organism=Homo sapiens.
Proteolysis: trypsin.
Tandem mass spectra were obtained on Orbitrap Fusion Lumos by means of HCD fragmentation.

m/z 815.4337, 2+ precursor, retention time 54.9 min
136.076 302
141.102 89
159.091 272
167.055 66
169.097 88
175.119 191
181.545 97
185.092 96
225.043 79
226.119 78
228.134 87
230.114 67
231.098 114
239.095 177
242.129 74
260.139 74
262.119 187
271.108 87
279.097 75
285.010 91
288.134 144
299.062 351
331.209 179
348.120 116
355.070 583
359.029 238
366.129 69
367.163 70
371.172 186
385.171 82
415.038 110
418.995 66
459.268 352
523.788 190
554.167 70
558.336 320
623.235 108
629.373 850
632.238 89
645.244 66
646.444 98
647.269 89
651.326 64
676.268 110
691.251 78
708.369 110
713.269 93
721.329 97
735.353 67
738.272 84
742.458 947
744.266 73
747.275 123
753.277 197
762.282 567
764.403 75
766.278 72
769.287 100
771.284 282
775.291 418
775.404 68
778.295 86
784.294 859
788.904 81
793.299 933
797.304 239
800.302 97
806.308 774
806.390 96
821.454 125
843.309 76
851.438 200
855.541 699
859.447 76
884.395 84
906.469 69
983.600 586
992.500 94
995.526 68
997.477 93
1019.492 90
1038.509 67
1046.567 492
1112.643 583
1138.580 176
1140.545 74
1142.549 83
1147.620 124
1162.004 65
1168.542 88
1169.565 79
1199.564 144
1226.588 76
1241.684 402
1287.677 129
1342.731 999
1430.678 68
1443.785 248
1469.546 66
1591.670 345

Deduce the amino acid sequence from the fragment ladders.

Converting the precursor at m/z 815.4337 (2+) to neutral mass gives 1628.853 Da.

y series, read from the C-terminus, starting from water plus a proton (19.018):
y1 175.119: +156.101 = R
y? 331.209: +156.090 = a gap, perhaps R, or G + V
y? 459.268: +128.059 = Q
y? 558.336: +99.068 = V
y? 629.373: +71.037 = A
y? 742.458: +113.085 = L/I
y? 855.541: +113.083 = L/I
y? 983.600: +128.059 = Q
y? 1112.643: +129.043 = E
y? 1241.684: +129.041 = E
y? 1342.731: +101.047 = T
y? 1443.785: +101.054 = T
Final y -> MH+: 186.08 = W

Reading from the N-terminal end, the b series starts at a proton (1.007):
b2 288.134: +287.127 = a gap, perhaps M + R, or T + W
b? 647.269: +359.135 = residues not identified by this step

These steps get as far as WTTEEQLLAVQ[156.090 Da]R, leaving the gaps open. L = Leu or Ile.

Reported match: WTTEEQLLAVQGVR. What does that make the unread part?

- GV: calculated 156.090, observed 156.090
Total: 1628.852 Da calculated, 1628.853 Da from the precursor.

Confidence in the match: 0.99
Identified fragments:
159.091  imm(W)
175.119  y1
260.139  a2
288.134  b2
331.209  y3
371.172  b3-H2O
459.268  y4
558.336  y5
629.373  y6
647.269  b5
742.458  y7
855.541  y8
983.600  y9
1112.643  y10
1241.684  y11
1342.731  y12
1443.785  y13
Probable co-eluting peptide: SIYESSLSIGNFASR [z=2] - y6 651.326, y7 764.403, y8 851.438, y11 1138.580